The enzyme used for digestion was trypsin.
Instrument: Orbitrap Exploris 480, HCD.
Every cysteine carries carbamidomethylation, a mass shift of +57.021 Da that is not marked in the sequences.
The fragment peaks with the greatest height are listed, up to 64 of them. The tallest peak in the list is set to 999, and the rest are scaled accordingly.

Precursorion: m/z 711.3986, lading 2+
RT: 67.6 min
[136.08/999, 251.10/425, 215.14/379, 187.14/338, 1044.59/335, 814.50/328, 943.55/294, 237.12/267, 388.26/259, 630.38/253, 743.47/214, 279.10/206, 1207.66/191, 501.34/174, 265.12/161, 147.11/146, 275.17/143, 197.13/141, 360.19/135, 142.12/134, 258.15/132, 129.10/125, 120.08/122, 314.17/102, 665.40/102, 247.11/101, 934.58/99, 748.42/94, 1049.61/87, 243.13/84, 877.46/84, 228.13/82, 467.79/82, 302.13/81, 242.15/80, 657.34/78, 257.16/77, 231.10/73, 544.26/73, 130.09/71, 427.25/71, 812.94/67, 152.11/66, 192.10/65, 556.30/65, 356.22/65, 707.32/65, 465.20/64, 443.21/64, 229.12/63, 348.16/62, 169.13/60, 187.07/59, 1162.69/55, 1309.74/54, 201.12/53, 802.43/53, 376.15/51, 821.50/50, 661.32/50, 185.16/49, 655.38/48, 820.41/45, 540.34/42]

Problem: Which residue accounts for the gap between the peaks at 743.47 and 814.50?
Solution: They sit 71.03 apart, and that matches alanine (A) (residue mass 71.04).

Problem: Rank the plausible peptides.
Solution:
* LTYTEAIEILQK	99%

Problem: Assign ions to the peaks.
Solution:
129.10	y1-H2O
130.09	y1-NH3
136.08	Imm-Y
147.11	y1
187.14	a2
197.13	b2-H2O
215.14	b2
231.10	internal TE
237.12	internal TY-CO
242.15	internal LQ
243.13	internal IE
247.11	internal TY-H2O
257.16	y2-H2O
258.15	y2-NH3
265.12	internal TY
275.17	y2
302.13	internal TEA
314.17	internal EAI
356.22	internal IEI
360.19	b3-H2O
388.26	y3
427.25	internal AIEI
443.21	internal EAIE
465.20	internal YTEA
501.34	y4
630.38	y5
661.32	b6-H2O
743.47	y6
814.50	y7
943.55	y8
1044.59	y9
1207.66	y10